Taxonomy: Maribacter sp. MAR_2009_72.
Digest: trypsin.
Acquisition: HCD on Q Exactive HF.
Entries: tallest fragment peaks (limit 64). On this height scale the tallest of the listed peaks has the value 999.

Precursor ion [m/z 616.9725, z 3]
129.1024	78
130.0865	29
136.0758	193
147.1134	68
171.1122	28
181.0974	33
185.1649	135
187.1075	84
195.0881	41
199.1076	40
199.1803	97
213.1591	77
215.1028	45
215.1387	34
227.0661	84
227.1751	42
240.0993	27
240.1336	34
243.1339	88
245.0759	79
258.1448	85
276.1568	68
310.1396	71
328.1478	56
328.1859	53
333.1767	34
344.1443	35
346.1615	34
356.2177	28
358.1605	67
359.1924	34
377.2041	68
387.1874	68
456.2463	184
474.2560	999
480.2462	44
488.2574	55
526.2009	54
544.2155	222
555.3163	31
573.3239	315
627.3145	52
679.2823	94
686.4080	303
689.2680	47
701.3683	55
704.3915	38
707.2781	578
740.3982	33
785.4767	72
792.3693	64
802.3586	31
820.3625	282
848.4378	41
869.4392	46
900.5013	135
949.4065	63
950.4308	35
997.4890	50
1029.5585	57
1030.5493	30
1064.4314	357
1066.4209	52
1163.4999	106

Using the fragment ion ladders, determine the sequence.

The precursor ion (m/z 616.9725, charge 3+) has a neutral mass of 1847.896 Da.

y ladder, read from the C-terminal end, beginning with water plus a proton (19.018):
y1 147.1134: +128.0956 = K
y2 276.1568: +129.0434 = E
y3 377.2041: +101.0473 = T
y4 474.2560: +97.0519 = P
y5 573.3239: +99.0679 = V
y6 686.4080: +113.0841 = L/I
y7 785.4767: +99.0687 = V
y8 900.5013: +115.0246 = D
From the last y ion up to MH+: 948.40 = residues left unassigned

b series from the N-terminal end, starting value H+ (1.007):
b2 195.0881: +194.0808 = a gap that may be G + H (this step gives no order)
b 544.2155: +349.1274 = a gap that may be W + Y (this step gives no order)
b 707.2781: +163.0626 = Y
b 820.3625: +113.0844 = L/I
b 949.4065: +129.0440 = E
b 1064.4314: +115.0249 = D
b 1163.4999: +99.0685 = V

What the steps support is <194.0808><349.1274>YLEDVLVPTEK; they leave the rest open. Any L could be I.

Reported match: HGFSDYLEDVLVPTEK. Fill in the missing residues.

Gap 194.0808 -> HG (194.080)
Gap 349.1274 -> FSD (349.127)
Its calculated mass is 1847.894 Da, and the precursor gives 1847.896.

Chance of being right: 0.99
Annotated peaks: 129.1024 = y_1-H2O; 130.0865 = y_1-NH3; 136.0758 = Y immonium; 147.1134 = y_1; 171.1122 = PT-CO internal; 181.0974 = PT-H2O internal; 185.1649 = VL-CO internal; 187.1075 = DV-CO internal; 195.0881 = b_2; 199.1076 = PT internal; 213.1591 = VL internal; 215.1028 = DV internal; 215.1387 = LE-CO internal; 227.0661 = ED-H2O internal; 243.1339 = LE internal; 245.0759 = ED internal; 258.1448 = y_2-H2O; 276.1568 = y_2; 310.1396 = PTE-H2O internal; 328.1478 = PTE internal; 328.1859 = DVL internal; 344.1443 = EDV internal; 358.1605 = LED internal; 359.1924 = y_3-H2O; 377.2041 = y_3; 456.2463 = y_4-H2O; 474.2560 = y_4; 526.2009 = b_5-H2O; 544.2155 = b_5; 555.3163 = y_5-H2O; 573.3239 = y_5; 679.2823 = a_6; 686.4080 = y_6; 689.2680 = b_6-H2O; 707.2781 = b_6; 785.4767 = y_7; 792.3693 = a_7; 802.3586 = b_7-H2O; 820.3625 = b_7; 900.5013 = y_8; 949.4065 = b_8; 1064.4314 = b_9; 1163.4999 = b_10